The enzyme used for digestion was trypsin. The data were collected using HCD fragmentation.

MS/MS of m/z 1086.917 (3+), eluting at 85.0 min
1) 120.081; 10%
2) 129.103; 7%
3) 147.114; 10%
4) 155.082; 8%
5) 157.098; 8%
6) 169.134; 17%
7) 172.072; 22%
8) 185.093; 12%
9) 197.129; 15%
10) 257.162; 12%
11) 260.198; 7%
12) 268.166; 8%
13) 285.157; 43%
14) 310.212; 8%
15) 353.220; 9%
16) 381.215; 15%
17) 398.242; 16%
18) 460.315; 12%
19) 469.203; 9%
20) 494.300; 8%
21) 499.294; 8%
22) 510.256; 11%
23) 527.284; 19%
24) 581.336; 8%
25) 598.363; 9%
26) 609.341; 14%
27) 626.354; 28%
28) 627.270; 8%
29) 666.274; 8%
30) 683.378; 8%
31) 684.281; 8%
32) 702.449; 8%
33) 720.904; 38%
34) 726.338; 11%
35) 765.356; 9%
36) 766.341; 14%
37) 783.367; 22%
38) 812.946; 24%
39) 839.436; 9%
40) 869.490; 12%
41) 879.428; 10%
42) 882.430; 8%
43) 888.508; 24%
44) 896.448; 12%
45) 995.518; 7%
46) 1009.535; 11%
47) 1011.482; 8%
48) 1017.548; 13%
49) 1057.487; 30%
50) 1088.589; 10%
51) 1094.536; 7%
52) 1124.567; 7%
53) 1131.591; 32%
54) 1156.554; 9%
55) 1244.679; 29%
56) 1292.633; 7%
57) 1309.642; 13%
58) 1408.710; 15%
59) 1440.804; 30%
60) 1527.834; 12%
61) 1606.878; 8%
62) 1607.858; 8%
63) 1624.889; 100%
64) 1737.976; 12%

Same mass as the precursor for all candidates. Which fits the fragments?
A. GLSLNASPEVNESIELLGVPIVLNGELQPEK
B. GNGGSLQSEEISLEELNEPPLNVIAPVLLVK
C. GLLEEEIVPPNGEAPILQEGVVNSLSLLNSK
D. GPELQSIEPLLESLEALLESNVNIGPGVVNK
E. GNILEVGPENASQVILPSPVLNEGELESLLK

Best fit: E

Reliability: firm
Fragment annotation: 129.103 = y1-H2O; 147.114 = y1; 155.082 = internal GP; 157.098 = internal VG; 169.134 = internal PV-CO; 172.072 = b2; 185.093 = internal PS; 197.129 = internal PV; 257.162 = a3; 260.198 = y2; 285.157 = b3; 310.212 = internal PVL; 381.215 = b4-NH3; 398.242 = b4; 460.315 = y4; 494.300 = internal PSPVL; 499.294 = a5; 510.256 = b5-NH3; 527.284 = b5; 598.363 = a6; 626.354 = b6; 683.378 = b7; 702.449 = y6; 720.904 = y13++; 812.946 = y15++; 869.490 = y16++; 888.508 = y8; 1017.548 = y9; 1131.591 = y10; 1244.679 = y11; 1309.642 = b13; 1408.710 = b14; 1440.804 = y13; 1527.834 = y14; 1606.878 = y15-H2O; 1607.858 = y15-NH3; 1624.889 = y15; 1737.976 = y16